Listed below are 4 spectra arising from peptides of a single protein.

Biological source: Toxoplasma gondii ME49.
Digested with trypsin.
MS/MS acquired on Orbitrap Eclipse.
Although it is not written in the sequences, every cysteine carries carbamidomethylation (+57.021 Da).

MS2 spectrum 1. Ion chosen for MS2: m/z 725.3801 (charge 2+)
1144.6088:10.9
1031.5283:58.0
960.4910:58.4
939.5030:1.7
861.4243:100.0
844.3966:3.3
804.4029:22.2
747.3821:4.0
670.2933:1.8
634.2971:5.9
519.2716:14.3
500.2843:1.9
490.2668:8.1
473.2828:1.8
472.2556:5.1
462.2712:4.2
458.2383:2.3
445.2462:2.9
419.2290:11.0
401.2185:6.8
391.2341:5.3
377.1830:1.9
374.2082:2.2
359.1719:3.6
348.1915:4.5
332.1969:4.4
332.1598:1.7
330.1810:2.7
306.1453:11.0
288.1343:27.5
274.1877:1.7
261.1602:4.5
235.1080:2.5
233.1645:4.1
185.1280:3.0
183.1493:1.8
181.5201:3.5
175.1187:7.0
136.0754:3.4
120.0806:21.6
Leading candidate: ASFLAVGGLDNMVR
Match confidence: secure
Interpreted peaks: y1 175.1187, y2 274.1877, y4 519.2716, y5 634.2971, y6 747.3821, y7 804.4029, y8 861.4243, y9 960.4910, y10 1031.5283, y11 1144.6088, b3 306.1453, b4 419.2290, b5 490.2668, y8-NH3 844.3966, b3-H2O 288.1343, b4-H2O 401.2185, b5-H2O 472.2556, a4 391.2341, a5 462.2712, int(LA) 185.1280, int(FL-CO) 233.1645, int(SF) 235.1080, int(FL) 261.1602, int(SFL-H2O) 330.1810, int(FLA) 332.1969, int(SFL) 348.1915, imm F 120.0806

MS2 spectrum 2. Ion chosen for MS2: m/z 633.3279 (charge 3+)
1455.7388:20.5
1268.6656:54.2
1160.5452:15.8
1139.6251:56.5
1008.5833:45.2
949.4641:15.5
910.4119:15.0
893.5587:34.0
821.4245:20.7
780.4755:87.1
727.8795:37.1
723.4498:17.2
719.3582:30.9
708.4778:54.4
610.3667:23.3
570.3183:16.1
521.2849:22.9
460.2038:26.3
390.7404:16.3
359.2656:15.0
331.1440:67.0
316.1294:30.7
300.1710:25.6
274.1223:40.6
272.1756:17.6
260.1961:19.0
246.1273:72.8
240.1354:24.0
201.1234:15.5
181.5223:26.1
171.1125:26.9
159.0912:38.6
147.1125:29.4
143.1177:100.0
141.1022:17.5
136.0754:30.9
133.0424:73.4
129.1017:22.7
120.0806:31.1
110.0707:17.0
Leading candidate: GLCLWEMDLGLNHVIK
Match confidence: secure
Interpreted peaks: y1 147.1125, y2 260.1961, y3 359.2656, y5 610.3667, y6 723.4498, y7 780.4755, y7 2+ 390.7404, y8 893.5587, y9 1008.5833, y10 1139.6251, y10 2+ 570.3183, y11 1268.6656, y12 2+ 727.8795, b2 171.1125, b3 331.1440, y1-H2O 129.1017, y12-NH3 2+ 719.3582, a2 143.1177, int(LC-CO) 246.1273, int(LW-CO) 272.1756, int(LC) 274.1223, int(LW) 300.1710, int(WE) 316.1294, int(CLW) 460.2038, imm H 110.0707, imm C(cam) 133.0424, imm W 159.0912

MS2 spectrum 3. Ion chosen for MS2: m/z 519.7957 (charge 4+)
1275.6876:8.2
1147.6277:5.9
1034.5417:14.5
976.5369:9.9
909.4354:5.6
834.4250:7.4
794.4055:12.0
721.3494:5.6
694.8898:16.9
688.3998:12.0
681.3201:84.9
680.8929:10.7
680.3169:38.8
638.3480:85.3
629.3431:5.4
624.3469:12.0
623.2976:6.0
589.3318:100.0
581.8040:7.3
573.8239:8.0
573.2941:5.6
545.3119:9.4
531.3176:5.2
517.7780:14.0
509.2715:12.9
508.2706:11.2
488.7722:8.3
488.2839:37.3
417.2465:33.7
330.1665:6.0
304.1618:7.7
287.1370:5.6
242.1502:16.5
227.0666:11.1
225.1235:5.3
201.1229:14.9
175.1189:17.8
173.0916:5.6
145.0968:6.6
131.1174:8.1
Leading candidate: LQSLLHFHIGEIVTALER
Match confidence: secure
Interpreted peaks: y1 175.1189, y2 304.1618, y3 417.2465, y4 488.2839, y5 589.3318, y6 688.3998, b2 242.1502, b8 976.5369, b8 2+ 488.7722, b9 2+ 545.3119, b10 2+ 573.8239, b11 1275.6876, b11 2+ 638.3480, b12 2+ 694.8898, y2-NH3 287.1370, b2-NH3 225.1235, b11-H2O 2+ 629.3431, int(TA-CO) 145.0968, int(TA) 173.0916, int(SL) 201.1229

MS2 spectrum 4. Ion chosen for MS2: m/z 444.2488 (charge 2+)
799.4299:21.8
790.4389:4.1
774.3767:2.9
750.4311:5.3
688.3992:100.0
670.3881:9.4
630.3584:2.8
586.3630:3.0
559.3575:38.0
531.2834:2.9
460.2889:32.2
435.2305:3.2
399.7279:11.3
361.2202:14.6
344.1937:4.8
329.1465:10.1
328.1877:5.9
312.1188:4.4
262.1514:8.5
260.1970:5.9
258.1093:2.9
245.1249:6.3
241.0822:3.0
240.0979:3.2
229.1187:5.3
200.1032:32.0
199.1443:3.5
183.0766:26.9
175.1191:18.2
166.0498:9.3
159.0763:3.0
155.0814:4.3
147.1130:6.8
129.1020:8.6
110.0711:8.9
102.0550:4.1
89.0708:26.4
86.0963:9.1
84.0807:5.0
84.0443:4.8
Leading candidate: AQEVVVSR
Match confidence: probable
Interpreted peaks: y1 175.1191, y2 262.1514, y3 361.2202, y4 460.2889, y5 559.3575, y6 688.3992, b2 200.1032, b3 329.1465, y2-NH3 245.1249, y3-NH3 344.1937, y6-H2O 670.3881, y7-NH3 799.4299, y7-H2O 2+ 399.7279, b2-NH3 183.0766, b3-NH3 312.1188, int(VV) 199.1443, int(EV) 229.1187, int(QE-H2O) 240.0979, int(QE) 258.1093, int(EVV) 328.1877, imm E-H2O 84.0443, imm E 102.0550

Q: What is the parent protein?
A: Splicing factor 3b, subunit 3, putative (TGME49_230960, A0A125YIG4).

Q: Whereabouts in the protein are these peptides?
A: AQEVVVSR (28-35), GLCLWEMDLGLNHVIK (206-221), ASFLAVGGLDNMVR (599-612), LQSLLHFHIGEIVTALER (1106-1123).

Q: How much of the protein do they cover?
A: Residues covered: 56; residues in the protein: 1233; coverage: 5%.